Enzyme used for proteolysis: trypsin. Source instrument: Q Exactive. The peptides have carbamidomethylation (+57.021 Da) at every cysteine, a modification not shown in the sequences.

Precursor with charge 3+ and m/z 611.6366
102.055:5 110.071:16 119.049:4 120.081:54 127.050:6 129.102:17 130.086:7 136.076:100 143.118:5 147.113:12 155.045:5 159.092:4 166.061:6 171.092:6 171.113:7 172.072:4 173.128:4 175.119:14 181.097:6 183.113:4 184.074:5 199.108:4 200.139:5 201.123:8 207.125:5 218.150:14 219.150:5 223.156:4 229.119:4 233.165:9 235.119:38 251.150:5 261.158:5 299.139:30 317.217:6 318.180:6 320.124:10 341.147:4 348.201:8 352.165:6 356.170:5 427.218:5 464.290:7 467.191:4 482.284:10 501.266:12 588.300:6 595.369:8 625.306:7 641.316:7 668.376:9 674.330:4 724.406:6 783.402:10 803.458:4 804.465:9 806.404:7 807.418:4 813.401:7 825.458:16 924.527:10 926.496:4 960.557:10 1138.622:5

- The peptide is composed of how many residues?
  The peptide is 15 residues long.

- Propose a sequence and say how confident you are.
  YYPHLYNVDGFFVAK 99%

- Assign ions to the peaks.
  imm H (110.071), imm F (120.081), y1-H2O (129.102), y1-NH3 (130.086), imm Y (136.076), internal-VA-CO (143.118), y1 (147.113), internal-VA (171.113), y2-H2O (200.139), y2-NH3 (201.123), internal-PH-CO (207.125), y2 (218.150), internal-HL-CO (223.156), internal-PH (235.119), internal-HL (251.150), a2 (299.139), y3 (317.217), internal-FVA (318.180), internal-DGF (320.124), internal-PHL (348.201), internal-GFF (352.165), y4 (464.290), internal-DGFF (467.191), internal-PHLYN (625.306), y6 (668.376), b5 (674.330), y7 (783.402)

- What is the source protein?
  Nucleolar protein 2 (NCU02511, Q7SHV1), residues 591 to 605.

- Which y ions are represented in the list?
  y1, y2, y3, y4, y6 and y7.